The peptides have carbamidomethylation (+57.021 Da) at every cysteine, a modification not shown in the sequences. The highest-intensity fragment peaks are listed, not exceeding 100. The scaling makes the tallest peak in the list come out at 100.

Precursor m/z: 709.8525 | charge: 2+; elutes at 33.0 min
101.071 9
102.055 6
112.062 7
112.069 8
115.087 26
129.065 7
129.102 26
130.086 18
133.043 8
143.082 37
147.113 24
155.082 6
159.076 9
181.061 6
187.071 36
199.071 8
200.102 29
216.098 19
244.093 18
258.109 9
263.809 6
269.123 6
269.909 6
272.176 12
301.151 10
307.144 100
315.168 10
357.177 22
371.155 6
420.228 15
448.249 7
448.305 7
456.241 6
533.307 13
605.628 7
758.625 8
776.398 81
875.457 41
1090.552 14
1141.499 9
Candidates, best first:
  AAGESQVGGELICK (prob. 99%)
Chemical formula: C58H99N17O22S
Theoretical neutral mass: 1417.6871 Da
Backbone bonds with an ion: 9 of 13
Source protein: Small ribosomal subunit protein uS8 (rpsH, S6A259)
Protein positions: 108-121
Precursor neutral mass: 1417.690 Da
Order taken from the database: S5-Q6, G8-E10
Peak identities: 101.071 = immonium Q; 102.055 = immonium E; 115.087 = a2; 129.065 = internal AG; 129.102 = y1-H2O; 130.086 = y1-NH3; 133.043 = immonium C(cam); 143.082 = b2; 147.113 = y1; 159.076 = internal GE-CO; 187.071 = internal GE; 200.102 = b3; 216.098 = internal SQ; 244.093 = internal GGE; 258.109 = internal AGE; 307.144 = y2; 315.168 = internal SQV; 357.177 = internal GGEL; 420.228 = y3; 533.307 = y4; 776.398 = y7; 875.457 = y8; 1090.552 = y10

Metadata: The proteins underwent trypsin digestion. MS/MS acquired on Q Exactive.